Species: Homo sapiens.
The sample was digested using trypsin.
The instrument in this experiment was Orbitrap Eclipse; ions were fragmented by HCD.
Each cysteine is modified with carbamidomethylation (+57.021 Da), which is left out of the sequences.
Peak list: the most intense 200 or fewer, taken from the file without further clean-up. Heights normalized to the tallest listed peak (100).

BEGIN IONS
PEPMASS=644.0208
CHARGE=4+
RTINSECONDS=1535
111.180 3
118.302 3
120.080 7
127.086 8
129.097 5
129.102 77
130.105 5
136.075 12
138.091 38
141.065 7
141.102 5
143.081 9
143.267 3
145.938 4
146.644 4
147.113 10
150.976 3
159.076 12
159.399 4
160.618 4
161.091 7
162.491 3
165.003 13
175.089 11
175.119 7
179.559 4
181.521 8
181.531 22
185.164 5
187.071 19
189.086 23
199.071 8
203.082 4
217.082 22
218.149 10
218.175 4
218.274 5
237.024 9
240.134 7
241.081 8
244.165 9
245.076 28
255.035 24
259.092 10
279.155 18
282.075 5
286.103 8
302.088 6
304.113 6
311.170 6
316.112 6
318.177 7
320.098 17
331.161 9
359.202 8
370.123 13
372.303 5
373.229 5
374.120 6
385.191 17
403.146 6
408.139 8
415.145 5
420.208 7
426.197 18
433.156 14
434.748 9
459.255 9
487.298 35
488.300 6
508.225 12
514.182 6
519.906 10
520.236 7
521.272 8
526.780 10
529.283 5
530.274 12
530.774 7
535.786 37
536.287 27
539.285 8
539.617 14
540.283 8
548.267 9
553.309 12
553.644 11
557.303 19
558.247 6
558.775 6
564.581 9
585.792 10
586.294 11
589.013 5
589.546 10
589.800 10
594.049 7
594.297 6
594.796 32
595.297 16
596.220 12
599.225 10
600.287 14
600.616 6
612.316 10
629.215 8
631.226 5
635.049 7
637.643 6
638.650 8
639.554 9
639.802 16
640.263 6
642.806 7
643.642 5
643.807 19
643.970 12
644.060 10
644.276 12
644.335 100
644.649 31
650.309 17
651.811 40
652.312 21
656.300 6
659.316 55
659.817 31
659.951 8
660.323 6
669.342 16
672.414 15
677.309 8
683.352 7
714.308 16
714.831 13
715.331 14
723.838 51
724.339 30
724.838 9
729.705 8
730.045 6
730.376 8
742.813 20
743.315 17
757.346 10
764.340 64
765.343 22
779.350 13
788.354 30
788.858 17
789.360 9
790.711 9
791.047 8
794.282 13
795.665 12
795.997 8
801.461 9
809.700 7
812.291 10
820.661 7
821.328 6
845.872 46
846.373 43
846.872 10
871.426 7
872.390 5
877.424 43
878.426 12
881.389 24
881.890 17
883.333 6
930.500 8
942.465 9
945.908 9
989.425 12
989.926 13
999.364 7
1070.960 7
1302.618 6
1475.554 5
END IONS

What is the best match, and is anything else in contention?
{"STDEYSEADEEEEEEEGKPSRK": "99%"}

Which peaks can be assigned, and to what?
147.113 (y1+), 487.298 (y4+), 672.414 (y6+), 801.461 (y7+), 930.500 (y8+), 530.274 (y9++), 594.796 (y10++), 659.316 (y11++), 723.838 (y12++), 788.354 (y13++), 845.872 (y14++), 881.389 (y15++), 945.908 (y16++), 989.425 (y17++), 659.951 (y17+++), 1070.960 (y18++), 714.308 (y18+++), 795.665 (y20+++), 189.086 (b2+), 304.113 (b3+), 433.156 (b4+), 596.220 (b5+), 812.291 (b7+), 883.333 (b8+), 129.102 (y1-H2O+), 521.272 (y9-H2O++), 585.792 (y10-H2O++), 650.309 (y11-H2O++), 714.831 (y12-H2O++), 715.331 (y12-NH3++), 779.350 (y13-H2O++), 872.390 (y15-H2O++), 286.103 (b3-H2O+), 415.145 (b4-H2O+), 794.282 (b7-H2O+), 161.091 (a2+), 316.112 (int. EAD), 374.120 (int. DEE), 403.146 (int. SEAD), 408.139 (int. DEY), 136.075 (imm(Y)), 130.105 (y1-H2O+ isotope), 488.300 (y4+ isotope), 530.774 (y9++ isotope), 586.294 (y10-H2O++ isotope), 595.297 (y10++ isotope), 659.817 (y11++ isotope), 660.323 (y11++ 2nd isotope), 724.339 (y12++ isotope), 724.838 (y12++ 2nd isotope), 788.858 (y13++ isotope), 789.360 (y13++ 2nd isotope), 795.997 (y20+++ isotope), 846.373 (y14++ isotope), 846.872 (y14++ 2nd isotope), 881.890 (y15++ isotope), 989.926 (y17++ isotope)

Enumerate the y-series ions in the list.
y1, y4, y6, y7, y8, y9, y10, y11, y12, y13, y14, y15, y16, y17, y18 and y20.

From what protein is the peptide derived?
Remodeling and spacing factor 1 (RSF1, Q96T23), residues 1277 to 1298.

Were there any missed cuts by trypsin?
n = 1; after R21.